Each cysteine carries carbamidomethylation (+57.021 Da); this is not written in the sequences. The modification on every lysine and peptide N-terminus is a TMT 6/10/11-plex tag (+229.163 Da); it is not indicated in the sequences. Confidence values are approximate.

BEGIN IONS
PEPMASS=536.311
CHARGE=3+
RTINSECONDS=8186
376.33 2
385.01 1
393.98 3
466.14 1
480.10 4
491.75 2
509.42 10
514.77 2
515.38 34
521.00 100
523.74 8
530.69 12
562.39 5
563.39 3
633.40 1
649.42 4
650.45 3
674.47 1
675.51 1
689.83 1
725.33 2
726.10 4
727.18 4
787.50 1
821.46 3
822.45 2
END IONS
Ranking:
  LAFLM[Oxidation]HSWK | 99%
Monoisotopic mass: 1605.9107 Da
Matched intensity: 14%
Neutral mass: 1605.911 Da
Order not fixed by the main ion series: L1-L4
Matched peaks:
y1 +K	376.33
y2 +W	562.39
y3 +S	649.42
y4++ +H	393.98
b4	674.47
b5 +M[Oxidation]	821.46
precursor-H2O+++	530.69

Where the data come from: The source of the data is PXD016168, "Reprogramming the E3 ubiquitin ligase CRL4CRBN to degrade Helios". Species of origin: Homo sapiens. Sample conditions: run type: fraction series; strain: Jurkat; material: cells; health: T-cell acute lymphoblastic leukemia cell line; time: 4 hours; tmt channels: vehicle (DMSO) x3, ALV1 1 µM, ALV2 1 µM; fraction: 10. The digestion used trypsin. Measured on Orbitrap Fusion Lumos (CID). Low-resolution MS/MS; allow 0.5 m/z on fragment masses.